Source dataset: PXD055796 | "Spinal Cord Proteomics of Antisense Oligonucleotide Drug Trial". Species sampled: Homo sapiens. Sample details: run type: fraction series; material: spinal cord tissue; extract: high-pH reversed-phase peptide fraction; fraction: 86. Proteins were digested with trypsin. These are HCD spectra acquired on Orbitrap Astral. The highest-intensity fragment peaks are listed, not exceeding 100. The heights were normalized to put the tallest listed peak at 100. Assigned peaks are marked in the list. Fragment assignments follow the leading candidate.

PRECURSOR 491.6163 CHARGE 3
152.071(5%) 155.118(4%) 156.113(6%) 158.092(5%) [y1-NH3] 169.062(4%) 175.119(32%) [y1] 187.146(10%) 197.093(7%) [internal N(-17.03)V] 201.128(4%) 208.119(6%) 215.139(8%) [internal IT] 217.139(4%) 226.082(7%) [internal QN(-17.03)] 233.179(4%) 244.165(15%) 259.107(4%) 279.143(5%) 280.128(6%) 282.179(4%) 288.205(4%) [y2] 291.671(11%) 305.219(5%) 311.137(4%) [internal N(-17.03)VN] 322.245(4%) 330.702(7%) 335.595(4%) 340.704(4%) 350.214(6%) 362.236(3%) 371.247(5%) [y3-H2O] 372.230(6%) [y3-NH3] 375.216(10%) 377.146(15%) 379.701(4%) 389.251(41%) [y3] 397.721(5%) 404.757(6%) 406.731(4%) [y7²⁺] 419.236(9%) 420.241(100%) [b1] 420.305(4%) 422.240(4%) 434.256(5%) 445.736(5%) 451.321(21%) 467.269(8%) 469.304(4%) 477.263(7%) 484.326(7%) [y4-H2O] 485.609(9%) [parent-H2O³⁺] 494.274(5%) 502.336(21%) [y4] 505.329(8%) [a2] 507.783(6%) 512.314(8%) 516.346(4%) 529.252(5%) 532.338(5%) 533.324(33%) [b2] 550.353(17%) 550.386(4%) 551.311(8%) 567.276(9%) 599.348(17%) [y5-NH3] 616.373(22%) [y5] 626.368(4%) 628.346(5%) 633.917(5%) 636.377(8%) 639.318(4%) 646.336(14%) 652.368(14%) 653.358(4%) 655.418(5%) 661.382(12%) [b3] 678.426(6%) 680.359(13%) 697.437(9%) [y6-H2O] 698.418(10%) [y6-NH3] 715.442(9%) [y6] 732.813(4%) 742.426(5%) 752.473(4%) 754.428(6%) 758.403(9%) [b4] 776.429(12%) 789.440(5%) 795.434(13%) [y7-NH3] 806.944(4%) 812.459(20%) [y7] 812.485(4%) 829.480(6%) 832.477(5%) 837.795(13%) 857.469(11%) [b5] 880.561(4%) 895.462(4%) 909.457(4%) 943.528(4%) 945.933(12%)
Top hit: (+304.21)-DLQN(-17.03)VNITLR (0.75)
Measured neutral mass: 1471.827 Da